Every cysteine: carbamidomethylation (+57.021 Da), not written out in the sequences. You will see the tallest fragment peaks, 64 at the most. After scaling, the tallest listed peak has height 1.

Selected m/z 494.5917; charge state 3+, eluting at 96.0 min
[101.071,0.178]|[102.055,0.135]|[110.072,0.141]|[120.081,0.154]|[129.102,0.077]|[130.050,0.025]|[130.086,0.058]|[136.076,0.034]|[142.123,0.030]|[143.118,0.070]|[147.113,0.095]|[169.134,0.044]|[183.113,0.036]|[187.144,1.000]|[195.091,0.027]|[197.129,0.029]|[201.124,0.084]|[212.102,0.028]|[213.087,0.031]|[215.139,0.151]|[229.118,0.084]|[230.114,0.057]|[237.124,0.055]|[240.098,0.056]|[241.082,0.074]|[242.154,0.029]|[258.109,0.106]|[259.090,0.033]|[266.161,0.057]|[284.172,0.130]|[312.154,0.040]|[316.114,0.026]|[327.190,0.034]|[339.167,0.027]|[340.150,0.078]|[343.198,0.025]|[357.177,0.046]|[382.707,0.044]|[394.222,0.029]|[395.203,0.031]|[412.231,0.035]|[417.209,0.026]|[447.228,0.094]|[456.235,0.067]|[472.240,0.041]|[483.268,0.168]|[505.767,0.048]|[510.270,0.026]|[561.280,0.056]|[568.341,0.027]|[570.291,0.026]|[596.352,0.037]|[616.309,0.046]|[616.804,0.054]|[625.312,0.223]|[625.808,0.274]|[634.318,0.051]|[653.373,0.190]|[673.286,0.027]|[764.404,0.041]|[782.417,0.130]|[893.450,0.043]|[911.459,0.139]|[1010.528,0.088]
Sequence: TLQEVEEGLAQHK
Confidence: near certain
Molecular formula: C63H104N18O23; Theoretical neutral mass: 1480.7522 Da; Precursor mass error: +0.7 ppm; Species: Homo sapiens; Order not shown by the fragments: T1-L2
Peak identities:
* 147.11 = y_1
* 284.17 = y_2
* 412.23 = y_3
* 483.27 = y_4
* 596.35 = y_5
* 653.37 = y_6
* 327.19 = y_6++
* 782.42 = y_7
* 911.46 = y_8
* 456.24 = y_8++
* 1010.53 = y_9
* 505.77 = y_9++
* 570.29 = y_10++
* 634.32 = y_11++
* 215.14 = b_2
* 343.20 = b_3
* 472.24 = b_4
* 129.10 = y_1-H2O
* 130.09 = y_1-NH3
* 266.16 = y_2-H2O
* 394.22 = y_3-H2O
* 395.20 = y_3-NH3
* 764.40 = y_7-H2O
* 382.71 = y_7-H2O++
* 893.45 = y_8-H2O
* 447.23 = y_8-H2O++
* 561.28 = y_10-H2O++
* 625.31 = y_11-H2O++
* 625.81 = y_11-NH3++
* 197.13 = b_2-H2O
* 187.14 = a_2
* 201.12 = int. EV-CO
* 229.12 = int. EV
* 230.11 = int. QE-CO
* 240.10 = int. QE-H2O
* 241.08 = int. EE-H2O
* 258.11 = int. QE
* 259.09 = int. EE
* 316.11 = int. EEG
* 339.17 = int. QEV-H2O
* 357.18 = int. QEV
* 101.07 = immonium Q
* 102.06 = immonium E
* 110.07 = immonium H

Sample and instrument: The sample was obtained from Homo sapiens. The sample: method: Q Exactive, LC-MS/MS. Fragmentation type: HCD.